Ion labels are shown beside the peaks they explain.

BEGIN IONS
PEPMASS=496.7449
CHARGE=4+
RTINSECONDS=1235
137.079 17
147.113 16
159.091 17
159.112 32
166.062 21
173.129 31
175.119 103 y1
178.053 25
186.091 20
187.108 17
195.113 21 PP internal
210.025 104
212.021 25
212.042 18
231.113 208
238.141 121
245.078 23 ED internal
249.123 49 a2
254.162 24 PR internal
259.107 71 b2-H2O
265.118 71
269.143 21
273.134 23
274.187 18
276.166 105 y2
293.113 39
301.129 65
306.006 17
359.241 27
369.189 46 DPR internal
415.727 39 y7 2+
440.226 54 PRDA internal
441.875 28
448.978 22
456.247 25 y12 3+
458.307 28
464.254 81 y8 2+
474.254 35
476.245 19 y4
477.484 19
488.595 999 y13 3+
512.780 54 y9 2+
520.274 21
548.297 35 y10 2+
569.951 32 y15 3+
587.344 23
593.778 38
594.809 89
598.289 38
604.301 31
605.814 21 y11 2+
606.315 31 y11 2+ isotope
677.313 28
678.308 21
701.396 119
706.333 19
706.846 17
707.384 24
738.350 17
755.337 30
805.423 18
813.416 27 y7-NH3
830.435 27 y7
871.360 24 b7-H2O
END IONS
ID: EFEDPRDAPPPTRAETR
Confidence: high, 99%
Modified residues: none | Precursor error: +3.0 ppm | Bond coverage: 11 of 16 | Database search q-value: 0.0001 | Protein match: U1 small nuclear ribonucleoprotein 70 kDa (SNRNP70, P08621) | Residues: 47-63 | Species: Homo sapiens | Order taken from the database: E1-F2, E3-D4, P11-R13, A14-E15

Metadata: The specimen is from Homo sapiens. Cleaved with trypsin.